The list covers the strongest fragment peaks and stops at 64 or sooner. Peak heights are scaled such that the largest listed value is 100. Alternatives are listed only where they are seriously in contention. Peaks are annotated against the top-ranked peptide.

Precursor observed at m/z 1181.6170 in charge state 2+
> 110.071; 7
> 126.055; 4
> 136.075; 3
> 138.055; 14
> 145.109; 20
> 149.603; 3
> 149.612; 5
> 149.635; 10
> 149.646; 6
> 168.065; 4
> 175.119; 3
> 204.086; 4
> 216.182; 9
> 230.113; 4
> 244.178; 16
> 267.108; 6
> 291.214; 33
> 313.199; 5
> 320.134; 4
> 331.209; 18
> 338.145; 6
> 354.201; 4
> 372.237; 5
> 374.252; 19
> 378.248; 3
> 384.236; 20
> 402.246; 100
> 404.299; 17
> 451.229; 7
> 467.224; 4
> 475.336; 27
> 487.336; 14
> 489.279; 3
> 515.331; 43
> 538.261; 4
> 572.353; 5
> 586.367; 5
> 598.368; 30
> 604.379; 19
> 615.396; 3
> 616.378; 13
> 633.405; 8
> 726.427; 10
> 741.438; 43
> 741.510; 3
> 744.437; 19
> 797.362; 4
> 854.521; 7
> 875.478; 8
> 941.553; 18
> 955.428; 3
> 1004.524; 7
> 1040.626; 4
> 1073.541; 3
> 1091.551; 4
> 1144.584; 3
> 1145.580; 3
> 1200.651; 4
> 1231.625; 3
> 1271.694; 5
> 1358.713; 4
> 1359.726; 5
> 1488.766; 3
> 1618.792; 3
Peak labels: [(291.214, "y1"), (404.299, "y2"), (475.336, "y3"), (604.379, "y4"), (741.438, "y5"), (854.521, "y6"), (941.553, "y7"), (1040.626, "y8"), (1200.651, "y9"), (1271.694, "y10"), (1358.713, "y11"), (1618.792, "y13"), (244.178, "b1"), (331.209, "b2"), (402.246, "b3"), (515.331, "b4"), (616.378, "b5"), (744.437, "b6"), (875.478, "b7"), (1004.524, "b8"), (1091.551, "b9"), (586.367, "y4-18"), (313.199, "b2-18"), (384.236, "b3-18"), (598.368, "b5-18"), (726.427, "b6-18"), (1073.541, "b9-18"), (1144.584, "b10-18"), (216.182, "a1"), (374.252, "a3"), (487.336, "a4"), (230.113, "int TQ"), (267.108, "int HE"), (320.134, "int HEA-18"), (338.145, "int HEA"), (451.229, "int IHEA"), (467.224, "int SIHE"), (110.071, "imm H"), (145.109, "cleaved tag"), (1145.580, "b10-18 isotope"), (1359.726, "y11 isotope")]
Top candidate: (+144.10)-VSALTQMESAC(+57.02)VSIHEALK(+144.10)
Posterior probability: 0.99
Formula: C95[13C]6H172N26[15N]2O32S2
Calculated monoisotopic mass: 2361.2276 Da
Mass error: -3.4 ppm
Cleavages seen: 18 of 18
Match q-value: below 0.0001
Protein match: Transmembrane emp24 domain-containing protein 7 (Tmed7, D3YZZ5)
Species: Mus musculus
Measured neutral mass: 2361.219 Da

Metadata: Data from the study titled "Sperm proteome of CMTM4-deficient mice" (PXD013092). Sample organism: Mus musculus. The sample: material: sperm; itraq mix: Cmtm4 knockout and wild type. The peptides result from digestion with trypsin. Spectrometer: Q Exactive.